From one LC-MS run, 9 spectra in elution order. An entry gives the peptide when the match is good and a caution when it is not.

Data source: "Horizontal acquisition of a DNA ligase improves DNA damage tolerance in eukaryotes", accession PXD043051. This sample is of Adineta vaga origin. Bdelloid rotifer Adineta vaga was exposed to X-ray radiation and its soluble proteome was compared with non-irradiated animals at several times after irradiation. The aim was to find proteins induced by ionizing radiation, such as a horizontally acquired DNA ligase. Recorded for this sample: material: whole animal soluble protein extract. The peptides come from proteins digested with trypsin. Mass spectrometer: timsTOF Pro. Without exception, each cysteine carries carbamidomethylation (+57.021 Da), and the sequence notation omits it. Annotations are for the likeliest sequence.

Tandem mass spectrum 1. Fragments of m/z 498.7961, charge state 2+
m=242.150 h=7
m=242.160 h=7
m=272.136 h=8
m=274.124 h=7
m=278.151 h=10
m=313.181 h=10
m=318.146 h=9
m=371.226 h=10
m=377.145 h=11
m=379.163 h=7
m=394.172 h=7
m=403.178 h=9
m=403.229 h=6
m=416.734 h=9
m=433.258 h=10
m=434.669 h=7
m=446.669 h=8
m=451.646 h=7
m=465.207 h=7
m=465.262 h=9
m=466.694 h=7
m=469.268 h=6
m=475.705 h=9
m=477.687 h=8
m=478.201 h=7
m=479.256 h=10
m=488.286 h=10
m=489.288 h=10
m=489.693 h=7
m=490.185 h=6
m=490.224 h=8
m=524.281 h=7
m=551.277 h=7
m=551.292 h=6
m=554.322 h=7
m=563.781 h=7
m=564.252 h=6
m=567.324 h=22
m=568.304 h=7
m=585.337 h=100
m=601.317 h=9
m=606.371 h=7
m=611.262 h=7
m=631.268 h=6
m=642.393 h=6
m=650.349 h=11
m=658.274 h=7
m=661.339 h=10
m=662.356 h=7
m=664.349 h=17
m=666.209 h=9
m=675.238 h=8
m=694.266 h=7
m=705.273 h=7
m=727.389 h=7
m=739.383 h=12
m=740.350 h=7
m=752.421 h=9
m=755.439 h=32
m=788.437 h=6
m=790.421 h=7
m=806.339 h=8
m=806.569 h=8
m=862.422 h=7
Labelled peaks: 585.337: y5, 755.439: y7, 313.181: b3, 488.286: y4, 568.304: y5-NH3, 242.150: b2
Peptide call: IQAVPLNNK (confidence 0.95)
Theoretical neutral mass: 995.5764 Da | Share of listed intensity explained: 26% | Bond coverage: 4 of 8 | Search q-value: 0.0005

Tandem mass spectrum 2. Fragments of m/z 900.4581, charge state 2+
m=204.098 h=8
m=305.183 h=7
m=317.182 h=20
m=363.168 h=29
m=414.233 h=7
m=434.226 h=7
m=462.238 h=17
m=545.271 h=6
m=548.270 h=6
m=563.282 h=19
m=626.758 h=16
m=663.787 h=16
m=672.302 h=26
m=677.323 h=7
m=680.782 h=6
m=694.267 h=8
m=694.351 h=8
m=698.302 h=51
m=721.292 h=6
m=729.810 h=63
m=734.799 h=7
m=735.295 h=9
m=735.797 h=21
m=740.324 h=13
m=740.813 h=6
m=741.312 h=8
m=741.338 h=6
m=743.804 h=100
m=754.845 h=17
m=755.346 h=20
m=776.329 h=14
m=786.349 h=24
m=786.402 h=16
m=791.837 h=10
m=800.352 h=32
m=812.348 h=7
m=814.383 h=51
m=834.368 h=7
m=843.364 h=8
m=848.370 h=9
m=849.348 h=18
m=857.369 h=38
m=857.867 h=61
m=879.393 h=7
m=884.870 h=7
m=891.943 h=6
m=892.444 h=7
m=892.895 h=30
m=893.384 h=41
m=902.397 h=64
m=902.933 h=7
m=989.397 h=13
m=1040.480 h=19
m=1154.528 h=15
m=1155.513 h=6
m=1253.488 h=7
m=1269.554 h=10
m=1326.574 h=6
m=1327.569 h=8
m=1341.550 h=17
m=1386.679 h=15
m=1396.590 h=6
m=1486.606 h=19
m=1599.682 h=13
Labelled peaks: 786.402: y15 2+, 1386.679: y13, 414.233: b4, 305.183: y3, 892.444: precursor-NH3 2+ isotope, 434.226: y4, 548.270: y5, 891.943: precursor-NH3 2+
Peptide call: VEGKPSDVNVNINESAK (confidence 0.90)
Theoretical neutral mass: 1798.9061 Da | Share of listed intensity explained: 6% | Bond coverage: 5 of 16 | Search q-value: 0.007

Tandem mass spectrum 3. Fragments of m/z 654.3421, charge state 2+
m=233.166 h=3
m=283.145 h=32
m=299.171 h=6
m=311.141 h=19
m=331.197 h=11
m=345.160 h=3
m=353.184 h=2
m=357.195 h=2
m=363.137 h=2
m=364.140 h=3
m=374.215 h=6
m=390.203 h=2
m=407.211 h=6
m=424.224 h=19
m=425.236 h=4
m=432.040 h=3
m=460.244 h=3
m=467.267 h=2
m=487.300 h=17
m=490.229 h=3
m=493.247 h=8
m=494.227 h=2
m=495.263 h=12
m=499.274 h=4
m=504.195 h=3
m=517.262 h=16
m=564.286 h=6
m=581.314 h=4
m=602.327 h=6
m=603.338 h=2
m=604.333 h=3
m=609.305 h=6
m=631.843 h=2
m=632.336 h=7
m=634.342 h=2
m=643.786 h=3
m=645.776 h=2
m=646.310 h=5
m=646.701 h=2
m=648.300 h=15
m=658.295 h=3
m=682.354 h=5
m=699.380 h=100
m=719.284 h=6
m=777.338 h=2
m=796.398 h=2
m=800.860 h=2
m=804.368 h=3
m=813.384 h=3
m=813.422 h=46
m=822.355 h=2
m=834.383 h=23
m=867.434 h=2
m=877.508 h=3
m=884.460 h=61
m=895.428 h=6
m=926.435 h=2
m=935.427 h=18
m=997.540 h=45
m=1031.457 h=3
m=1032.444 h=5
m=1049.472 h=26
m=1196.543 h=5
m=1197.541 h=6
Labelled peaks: 699.380: y6, 884.460: y8, 813.422: y7, 997.540: y9, 283.145: a2, 311.141: b2, 424.224: b3, 487.300: y4, 495.263: b4, 407.211: y7 2+, 374.215: y3, 602.327: y5, 299.171: internal-IAN, 609.305: b5, 682.354: y6-NH3, 499.274: y9 2+, 796.398: y7-NH3, 467.267: a4, 867.434: y8-NH3
Peptide call: FYIANPDLAQR (confidence 0.99)
Theoretical neutral mass: 1306.6670 Da | Share of listed intensity explained: 62% | Bond coverage: 7 of 10 | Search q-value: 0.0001

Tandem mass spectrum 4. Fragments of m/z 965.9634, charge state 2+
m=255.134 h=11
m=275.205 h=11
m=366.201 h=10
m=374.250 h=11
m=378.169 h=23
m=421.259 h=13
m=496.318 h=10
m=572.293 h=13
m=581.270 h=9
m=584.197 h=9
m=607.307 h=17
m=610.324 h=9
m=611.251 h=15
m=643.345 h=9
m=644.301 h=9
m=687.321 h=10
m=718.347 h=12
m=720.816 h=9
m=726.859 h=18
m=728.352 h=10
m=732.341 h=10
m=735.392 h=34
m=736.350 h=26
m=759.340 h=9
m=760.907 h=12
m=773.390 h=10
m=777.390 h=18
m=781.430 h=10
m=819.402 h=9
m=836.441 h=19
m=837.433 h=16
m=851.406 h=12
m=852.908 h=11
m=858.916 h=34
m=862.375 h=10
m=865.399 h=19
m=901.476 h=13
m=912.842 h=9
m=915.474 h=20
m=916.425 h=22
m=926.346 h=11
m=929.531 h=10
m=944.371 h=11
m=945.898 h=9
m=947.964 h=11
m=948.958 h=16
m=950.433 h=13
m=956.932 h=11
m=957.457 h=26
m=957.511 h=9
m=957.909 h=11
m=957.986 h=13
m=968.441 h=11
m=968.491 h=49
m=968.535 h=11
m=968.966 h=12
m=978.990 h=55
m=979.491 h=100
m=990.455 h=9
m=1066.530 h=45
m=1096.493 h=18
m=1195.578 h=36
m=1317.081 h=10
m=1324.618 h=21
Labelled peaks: 1066.530: y9, 1195.578: y10, 735.392: y6, 858.916: y14 2+, 957.457: precursor-NH3 2+, 736.350: b6, 378.169: b3, 916.425: y15 2+, 1324.618: y11, 836.441: y7, 865.399: b7, 777.390: y13 2+, 726.859: y12 2+, 607.307: b5, 421.259: y3, 718.347: b6-H2O, 819.402: y7-NH3
Peptide call: VDYTKEETETWGAVFR (confidence 0.99)
Theoretical neutral mass: 1929.9109 Da | Share of listed intensity explained: 36% | Bond coverage: 10 of 15 | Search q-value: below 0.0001

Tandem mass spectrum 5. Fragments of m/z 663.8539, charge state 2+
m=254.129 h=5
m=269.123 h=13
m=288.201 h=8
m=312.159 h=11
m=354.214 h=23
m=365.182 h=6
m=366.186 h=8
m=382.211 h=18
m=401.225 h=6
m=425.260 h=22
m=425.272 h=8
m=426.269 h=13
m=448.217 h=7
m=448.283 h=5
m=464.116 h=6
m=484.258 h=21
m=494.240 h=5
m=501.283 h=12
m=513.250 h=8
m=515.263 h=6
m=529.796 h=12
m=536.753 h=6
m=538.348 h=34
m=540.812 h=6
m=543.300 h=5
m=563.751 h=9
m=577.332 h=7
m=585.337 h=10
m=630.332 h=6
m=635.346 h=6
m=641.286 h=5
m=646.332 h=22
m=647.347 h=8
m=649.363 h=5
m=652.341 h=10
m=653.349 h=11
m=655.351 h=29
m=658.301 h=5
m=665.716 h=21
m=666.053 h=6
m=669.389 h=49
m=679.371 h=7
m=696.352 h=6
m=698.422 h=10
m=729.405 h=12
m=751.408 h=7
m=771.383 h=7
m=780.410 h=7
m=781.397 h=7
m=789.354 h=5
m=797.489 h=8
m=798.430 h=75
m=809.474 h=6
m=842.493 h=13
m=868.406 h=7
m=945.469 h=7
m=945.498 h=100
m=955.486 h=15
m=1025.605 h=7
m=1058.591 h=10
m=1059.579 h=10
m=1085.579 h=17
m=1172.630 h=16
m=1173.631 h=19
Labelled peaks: 945.498: y7, 798.430: y6, 669.389: y5, 538.348: y4, 655.351: precursor-NH3 2+, 354.214: a4, 425.260: y3, 1173.631: y9 isotope, 382.211: b4, 1172.630: y9, 269.123: b3, 529.796: y8 2+, 1058.591: y8, 288.201: y2, 781.397: y6-NH3, 780.410: y6-H2O, 635.346: y10 2+, 365.182: b4-NH3, 789.354: b7, 641.286: b6-NH3
Peptide call: GPNLFEMIHIR (confidence 0.99)
Theoretical neutral mass: 1325.6914 Da | Share of listed intensity explained: 54% | Bond coverage: 9 of 10 | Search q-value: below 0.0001

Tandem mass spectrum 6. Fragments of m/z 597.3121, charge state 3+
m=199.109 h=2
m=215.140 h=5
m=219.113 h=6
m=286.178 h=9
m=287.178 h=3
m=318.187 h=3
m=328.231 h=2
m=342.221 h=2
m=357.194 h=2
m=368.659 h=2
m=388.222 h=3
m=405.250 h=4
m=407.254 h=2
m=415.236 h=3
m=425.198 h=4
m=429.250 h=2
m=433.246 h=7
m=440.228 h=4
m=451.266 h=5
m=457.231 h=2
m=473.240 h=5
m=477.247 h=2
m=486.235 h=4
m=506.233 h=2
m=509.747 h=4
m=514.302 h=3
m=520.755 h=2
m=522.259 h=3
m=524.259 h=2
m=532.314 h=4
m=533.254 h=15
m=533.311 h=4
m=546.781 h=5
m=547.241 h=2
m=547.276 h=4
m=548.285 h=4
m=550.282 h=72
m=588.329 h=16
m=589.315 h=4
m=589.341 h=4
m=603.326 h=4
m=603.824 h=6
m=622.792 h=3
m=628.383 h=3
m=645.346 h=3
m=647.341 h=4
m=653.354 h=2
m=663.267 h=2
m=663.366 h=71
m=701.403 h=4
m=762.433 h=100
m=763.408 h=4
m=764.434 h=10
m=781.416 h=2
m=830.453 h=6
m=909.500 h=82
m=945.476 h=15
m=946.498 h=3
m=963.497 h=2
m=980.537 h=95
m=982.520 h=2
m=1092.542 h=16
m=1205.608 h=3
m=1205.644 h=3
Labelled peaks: 588.329: y4, 1092.542: y8, 945.476: y7, 830.453: y6, 546.781: y8 2+, 451.266: y3, 473.240: y7 2+, 701.403: y5, 486.235: b4, 603.326: y9 2+, 1205.644: y9, 781.416: y12 2+
Peptide call: EVAWVIFDEIHYLR (confidence 0.90)
Theoretical neutral mass: 1788.9199 Da | Share of listed intensity explained: 13% | Bond coverage: 9 of 13 | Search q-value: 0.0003

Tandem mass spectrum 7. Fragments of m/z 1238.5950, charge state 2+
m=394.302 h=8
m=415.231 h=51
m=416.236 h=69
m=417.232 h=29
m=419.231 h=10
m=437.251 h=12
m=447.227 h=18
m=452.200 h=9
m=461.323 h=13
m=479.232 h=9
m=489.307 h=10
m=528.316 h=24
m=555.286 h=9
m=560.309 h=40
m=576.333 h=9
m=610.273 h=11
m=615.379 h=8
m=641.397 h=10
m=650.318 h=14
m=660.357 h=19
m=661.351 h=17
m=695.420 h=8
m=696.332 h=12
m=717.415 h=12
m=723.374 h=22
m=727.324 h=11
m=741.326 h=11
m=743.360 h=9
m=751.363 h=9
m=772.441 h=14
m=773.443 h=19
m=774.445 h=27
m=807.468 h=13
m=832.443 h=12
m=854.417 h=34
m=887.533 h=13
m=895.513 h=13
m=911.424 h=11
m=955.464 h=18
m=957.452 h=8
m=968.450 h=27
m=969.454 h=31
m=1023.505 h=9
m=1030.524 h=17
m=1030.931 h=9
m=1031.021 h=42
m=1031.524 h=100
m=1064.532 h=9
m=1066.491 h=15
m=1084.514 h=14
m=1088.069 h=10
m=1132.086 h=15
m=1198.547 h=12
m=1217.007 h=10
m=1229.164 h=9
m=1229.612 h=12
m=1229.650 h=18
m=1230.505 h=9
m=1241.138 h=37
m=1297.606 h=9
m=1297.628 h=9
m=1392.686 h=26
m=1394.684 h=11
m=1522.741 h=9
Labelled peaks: 560.309: b5, 854.417: b7, 1392.686: y11, 723.374: b6, 447.227: b4, 955.464: b8, 1066.491: b9-H2O, 1084.514: b9, 419.231: a4, 615.379: y5
Peptide call: GFEIIYMTEPIDEYCVQQLK (confidence 0.90)
Theoretical neutral mass: 2475.1702 Da | Share of listed intensity explained: 18% | Bond coverage: 7 of 19 | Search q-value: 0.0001

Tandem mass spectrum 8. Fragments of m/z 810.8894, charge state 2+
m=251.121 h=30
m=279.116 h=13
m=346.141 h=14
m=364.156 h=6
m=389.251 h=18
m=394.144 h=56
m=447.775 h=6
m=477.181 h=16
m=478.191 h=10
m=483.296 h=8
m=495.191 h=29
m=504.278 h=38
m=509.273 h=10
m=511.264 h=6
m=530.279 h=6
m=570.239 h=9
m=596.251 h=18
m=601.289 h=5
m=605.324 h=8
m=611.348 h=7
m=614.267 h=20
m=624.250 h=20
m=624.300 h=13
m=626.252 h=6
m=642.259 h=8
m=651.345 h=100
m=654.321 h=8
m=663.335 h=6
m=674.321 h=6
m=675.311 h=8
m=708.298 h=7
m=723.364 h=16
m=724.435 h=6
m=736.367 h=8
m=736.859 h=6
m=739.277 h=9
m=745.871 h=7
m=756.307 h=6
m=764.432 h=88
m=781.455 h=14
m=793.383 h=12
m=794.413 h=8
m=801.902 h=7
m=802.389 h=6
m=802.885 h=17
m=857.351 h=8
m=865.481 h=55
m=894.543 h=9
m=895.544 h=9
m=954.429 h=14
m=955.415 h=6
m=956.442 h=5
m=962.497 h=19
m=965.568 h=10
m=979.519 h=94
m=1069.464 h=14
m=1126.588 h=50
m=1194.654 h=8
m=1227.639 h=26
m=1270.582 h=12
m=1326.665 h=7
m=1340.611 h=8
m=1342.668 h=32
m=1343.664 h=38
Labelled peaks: 651.345: y5, 979.519: y8, 764.432: y6, 394.144: b3, 865.481: y7, 1126.588: y9, 1343.664: y11 isotope, 504.278: y4, 1342.668: y11, 251.121: a2, 495.191: b4, 1227.639: y10, 614.267: a5, 624.250: b5-H2O, 962.497: y8-NH3, 389.251: y3, 477.181: b4-H2O, 279.116: b2, 478.191: internal-DTFN, 739.277: b6-NH3, 736.367: y12-H2O 2+, 605.324: y10-H2O 2+, 857.351: b7, 642.259: b5, 736.859: y12-NH3 2+, 756.307: b6
Peptide call: MFDTFNTLFDTLR (confidence 0.99)
Theoretical neutral mass: 1619.7654 Da | Share of listed intensity explained: 70% | Bond coverage: 9 of 12 | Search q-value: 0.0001

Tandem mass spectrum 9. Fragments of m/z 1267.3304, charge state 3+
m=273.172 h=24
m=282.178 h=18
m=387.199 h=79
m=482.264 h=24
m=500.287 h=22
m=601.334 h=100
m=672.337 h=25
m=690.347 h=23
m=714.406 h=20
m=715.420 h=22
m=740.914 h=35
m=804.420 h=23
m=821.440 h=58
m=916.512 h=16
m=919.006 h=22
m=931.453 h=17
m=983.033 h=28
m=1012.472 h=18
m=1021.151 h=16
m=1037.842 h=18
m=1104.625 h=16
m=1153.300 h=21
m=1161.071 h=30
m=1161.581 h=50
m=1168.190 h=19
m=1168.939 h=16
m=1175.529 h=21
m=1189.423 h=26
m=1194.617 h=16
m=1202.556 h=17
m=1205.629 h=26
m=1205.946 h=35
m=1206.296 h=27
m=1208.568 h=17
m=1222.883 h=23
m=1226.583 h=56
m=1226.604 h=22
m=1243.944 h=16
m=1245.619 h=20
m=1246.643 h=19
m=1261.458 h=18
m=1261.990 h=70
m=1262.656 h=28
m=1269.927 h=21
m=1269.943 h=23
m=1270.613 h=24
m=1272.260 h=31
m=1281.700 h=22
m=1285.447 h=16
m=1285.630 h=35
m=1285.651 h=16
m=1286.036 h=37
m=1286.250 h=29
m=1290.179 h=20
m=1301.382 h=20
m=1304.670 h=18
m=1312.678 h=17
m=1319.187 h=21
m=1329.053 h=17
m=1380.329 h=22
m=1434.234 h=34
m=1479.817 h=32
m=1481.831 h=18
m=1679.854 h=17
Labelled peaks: 601.334: y5, 387.199: y3, 821.440: b8, 1161.581: b20 2+ isotope, 1479.817: y13, 1161.071: b20 2+, 983.033: y17 2+, 482.264: y4-H2O, 690.347: b7-H2O, 500.287: y4, 714.406: y6, 282.178: b3-H2O, 916.512: b9-H2O
Peptide call: SVIGSTYLLTENEELWEKDLPAQVEQLITLDPR (confidence 0.60)